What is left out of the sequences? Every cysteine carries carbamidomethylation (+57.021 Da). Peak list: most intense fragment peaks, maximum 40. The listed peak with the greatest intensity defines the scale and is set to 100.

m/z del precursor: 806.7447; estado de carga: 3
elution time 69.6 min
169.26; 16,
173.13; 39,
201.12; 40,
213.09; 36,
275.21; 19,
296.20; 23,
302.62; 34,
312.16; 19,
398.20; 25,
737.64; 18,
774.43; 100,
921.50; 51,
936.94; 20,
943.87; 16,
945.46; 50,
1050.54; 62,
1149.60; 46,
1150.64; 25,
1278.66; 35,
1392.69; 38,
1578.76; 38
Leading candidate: ISITNPDVWNEVEFPSESVKK
How sure: near certain
Mods: none
Molecular formula: C109H168N26O36
Calculated mass: 2417.2115 Da
Cleavages seen: 10 of 20
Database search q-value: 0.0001
Protein's organism: Aspergillus brasiliensis
Neutral mass: 2417.212 Da
Residues the ladder does not order: I1-S2, I3-N5, P6-V8, P15-V19
Explained peaks:
* 275.21 = y_2
* 774.43 = y_7
* 921.50 = y_8
* 1050.54 = y_9
* 1149.60 = y_10
* 1278.66 = y_11
* 1392.69 = y_12
* 1578.76 = y_13
* 945.46 = y_16++
* 201.12 = b_2
* 936.94 = y_16-NH3++
* 296.20 = b_3-H2O
* 173.13 = a_2
* 213.09 = internal PD
* 312.16 = internal PDV

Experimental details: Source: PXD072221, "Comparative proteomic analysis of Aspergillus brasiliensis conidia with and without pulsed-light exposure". This sample is of Aspergillus brasiliensis CBS 101740 origin. Sample conditions: strain: CBS 101740; material: conidia; treatment: pulsed light; dose: 1.24 J/cm2. The proteins underwent trypsin digestion. Recorded on Q Exactive HF.